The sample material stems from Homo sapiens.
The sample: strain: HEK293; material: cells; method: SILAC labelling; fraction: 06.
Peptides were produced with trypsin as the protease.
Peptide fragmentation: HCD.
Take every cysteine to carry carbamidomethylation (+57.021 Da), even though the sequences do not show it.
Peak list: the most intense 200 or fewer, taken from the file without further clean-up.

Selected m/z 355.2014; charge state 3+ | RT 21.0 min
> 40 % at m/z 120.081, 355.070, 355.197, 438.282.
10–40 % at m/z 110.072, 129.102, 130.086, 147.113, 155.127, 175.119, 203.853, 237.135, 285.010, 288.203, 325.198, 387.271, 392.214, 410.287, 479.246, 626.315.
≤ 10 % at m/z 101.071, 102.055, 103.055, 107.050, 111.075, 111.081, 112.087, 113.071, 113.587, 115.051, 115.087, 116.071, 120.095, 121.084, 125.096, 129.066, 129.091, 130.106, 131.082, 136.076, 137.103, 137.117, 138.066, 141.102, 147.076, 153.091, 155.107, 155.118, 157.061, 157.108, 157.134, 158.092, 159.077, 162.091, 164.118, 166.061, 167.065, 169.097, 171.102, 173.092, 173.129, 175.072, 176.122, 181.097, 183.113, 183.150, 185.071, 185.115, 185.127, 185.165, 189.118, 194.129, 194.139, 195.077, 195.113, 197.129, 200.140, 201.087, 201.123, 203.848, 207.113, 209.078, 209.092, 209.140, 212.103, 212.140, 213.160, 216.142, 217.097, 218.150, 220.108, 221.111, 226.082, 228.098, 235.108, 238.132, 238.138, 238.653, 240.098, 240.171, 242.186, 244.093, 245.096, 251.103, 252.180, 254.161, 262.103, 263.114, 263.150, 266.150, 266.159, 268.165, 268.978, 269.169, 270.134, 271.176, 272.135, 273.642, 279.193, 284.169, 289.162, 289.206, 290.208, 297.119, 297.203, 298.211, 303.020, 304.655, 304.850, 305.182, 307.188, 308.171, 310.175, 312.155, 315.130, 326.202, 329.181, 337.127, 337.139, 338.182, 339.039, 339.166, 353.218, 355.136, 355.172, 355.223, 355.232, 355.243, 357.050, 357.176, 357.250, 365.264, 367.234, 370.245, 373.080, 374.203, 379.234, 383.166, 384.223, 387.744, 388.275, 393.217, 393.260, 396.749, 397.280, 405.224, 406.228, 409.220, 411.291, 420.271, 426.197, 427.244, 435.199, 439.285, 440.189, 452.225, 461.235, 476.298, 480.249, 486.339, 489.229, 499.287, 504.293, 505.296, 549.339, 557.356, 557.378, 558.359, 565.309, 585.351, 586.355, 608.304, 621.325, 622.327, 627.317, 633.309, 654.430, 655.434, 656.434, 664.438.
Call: RPALFSSSAK (prob. 99%)
Monoisotopic mass: 1062.5822 Da
Cleavages seen: 8 of 9
Neutral mass: 1062.582 Da
Order taken from the database: R1-P2
Ions assigned:
147.113,y_1
218.150,y_2
305.182,y_3
392.214,y_4
479.246,y_5
626.315,y_6
254.161,b_2
325.198,b_3
438.282,b_4
585.351,b_5
129.102,y_1-H2O
130.086,y_1-NH3
200.140,y_2-H2O
201.123,y_2-NH3
374.203,y_4-H2O
461.235,y_5-H2O
608.304,y_6-H2O
304.655,y_6-H2O²⁺
237.135,b_2-NH3
307.188,b_3-H2O
308.171,b_3-NH3
420.271,b_4-H2O
297.203,a_3
410.287,a_4
557.356,a_5
131.082,int SA-CO
141.102,int PA-CO
147.076,int SS-CO
157.061,int SS-H2O
157.134,int AL-CO
159.077,int SA
169.097,int PA
175.072,int SS
185.127,int AL
207.113,int FS-CO
217.097,int FS-H2O
235.108,int FS
244.093,int SSS-H2O
262.103,int SSS
112.087,imm. R-NH3
120.081,imm. F
121.084,imm. F isotope
130.106,y_1-H2O isotope
238.138,b_2-NH3 isotope
245.096,int SSS-H2O isotope
326.202,b_3 isotope
393.217,y_4 isotope
411.291,a_4 isotope
439.285,b_4 isotope
480.249,y_5 isotope
558.359,a_5 isotope
586.355,b_5 isotope
627.317,y_6 isotope